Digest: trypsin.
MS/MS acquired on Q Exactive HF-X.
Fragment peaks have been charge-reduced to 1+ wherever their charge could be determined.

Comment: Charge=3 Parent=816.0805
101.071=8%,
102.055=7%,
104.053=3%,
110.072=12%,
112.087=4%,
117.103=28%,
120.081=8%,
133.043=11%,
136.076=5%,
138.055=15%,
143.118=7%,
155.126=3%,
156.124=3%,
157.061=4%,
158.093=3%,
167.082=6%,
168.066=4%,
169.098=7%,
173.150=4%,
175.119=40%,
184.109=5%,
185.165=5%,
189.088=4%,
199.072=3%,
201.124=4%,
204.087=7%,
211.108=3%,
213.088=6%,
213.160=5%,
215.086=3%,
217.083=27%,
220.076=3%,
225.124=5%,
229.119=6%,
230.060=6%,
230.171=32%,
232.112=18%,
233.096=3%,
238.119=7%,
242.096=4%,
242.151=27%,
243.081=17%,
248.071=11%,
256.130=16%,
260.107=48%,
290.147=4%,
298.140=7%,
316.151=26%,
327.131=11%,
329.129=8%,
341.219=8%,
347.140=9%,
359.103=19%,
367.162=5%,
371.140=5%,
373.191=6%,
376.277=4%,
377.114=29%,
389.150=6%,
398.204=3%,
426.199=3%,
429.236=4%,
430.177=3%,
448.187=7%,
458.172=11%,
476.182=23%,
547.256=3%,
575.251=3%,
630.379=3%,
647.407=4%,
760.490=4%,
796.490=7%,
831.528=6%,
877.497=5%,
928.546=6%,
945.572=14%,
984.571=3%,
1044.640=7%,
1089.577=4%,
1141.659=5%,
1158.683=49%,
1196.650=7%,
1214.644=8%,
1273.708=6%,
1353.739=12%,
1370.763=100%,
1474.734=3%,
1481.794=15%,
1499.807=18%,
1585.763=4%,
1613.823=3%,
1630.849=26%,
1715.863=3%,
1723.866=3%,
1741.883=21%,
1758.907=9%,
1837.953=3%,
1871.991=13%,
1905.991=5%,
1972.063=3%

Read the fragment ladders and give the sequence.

With m/z 816.0805 and charge 3+, the precursor has a neutral mass of 2445.220 Da.

With water plus a proton (19.018) as the starting point, the y ladder from the C-terminus reads:
y1 175.119: +156.101 = R
y2 290.147: +115.028 = D
y3 647.407: +357.260 = K(+229.16)
y4 760.490: +113.083 = L/I
y5 831.528: +71.038 = A
y6 945.572: +114.044 = N
y7 1044.640: +99.068 = V
y8 1158.683: +114.043 = N
y9 1273.708: +115.025 = D
y10 1370.763: +97.055 = P
y11 1499.807: +129.044 = E
y12 1630.849: +131.042 = M
y13 1758.907: +128.058 = Q
y14 1871.991: +113.084 = L/I
Subtract the last y ion from the whole peptide (MH+): 574.24 = a gap, left open

b-ion ladder, read starting at the N-terminus, from a single proton (1.007):
b2 260.107: +259.100 = tentatively C(+57.02) + V, or M + Q, order unknown
b3 347.140: +87.033 = S
b4 476.182: +129.042 = E
b5 575.251: +99.069 = V

Partial sequence: <gap 259.100>SEVLQMEPDNVNALK(tmt)DR. I and L are not distinguished.

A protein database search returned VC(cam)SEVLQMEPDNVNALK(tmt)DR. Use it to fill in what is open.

259.100 Da is VC(cam), whose residues add up to 259.099.
Total: 2445.219 Da calculated, 2445.220 Da from the precursor.

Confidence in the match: 0.99
Peaks accounted for:
y_1 175.119
y_2 290.147
y_3 647.407
y_4 760.490
y_5 831.528
y_6 945.572
y_7 1044.640
y_8 1158.683
y_9 1273.708
y_10 1370.763
y_11 1499.807
y_12 1630.849
y_13 1758.907
y_14 1871.991
b_2 260.107
b_3 347.140
b_4 476.182
b_5 575.251
y_1-NH3 158.093
y_3-NH3 630.379
y_6-NH3 928.546
y_8-NH3 1141.659
y_10-NH3 1353.739
y_11-H2O 1481.794
y_12-NH3 1613.823
y_13-NH3 1741.883
b_2-H2O 242.096
b_3-H2O 329.129
b_4-H2O 458.172
a_2 232.112
a_4 448.187
a_5 547.256
int(VL-CO) 185.165
int(SE-CO) 189.088
int(SE-H2O) 199.072
int(EV-CO) 201.124
int(EV-H2O) 211.108
int(PD) 213.088
int(VL) 213.160
int(SE) 217.083
int(C(cam)S-CO) 220.076
int(EV) 229.119
int(C(cam)S-H2O) 230.060
int(LQ) 242.151
int(C(cam)S) 248.071
int(SEV-H2O) 298.140
int(SEV) 316.151
int(PDN) 327.131
int(VLQ) 341.219
int(C(cam)SE-H2O) 359.103
int(QME-H2O) 371.140
int(LQM) 373.191
int(C(cam)SE) 377.114
int(QME) 389.150
int(PDNV) 426.199
int(SEVL) 429.236
Q immonium 101.071
E immonium 102.055
M immonium 104.053
R-NH3 immonium 112.087
C(cam) immonium 133.043
intact tag 230.171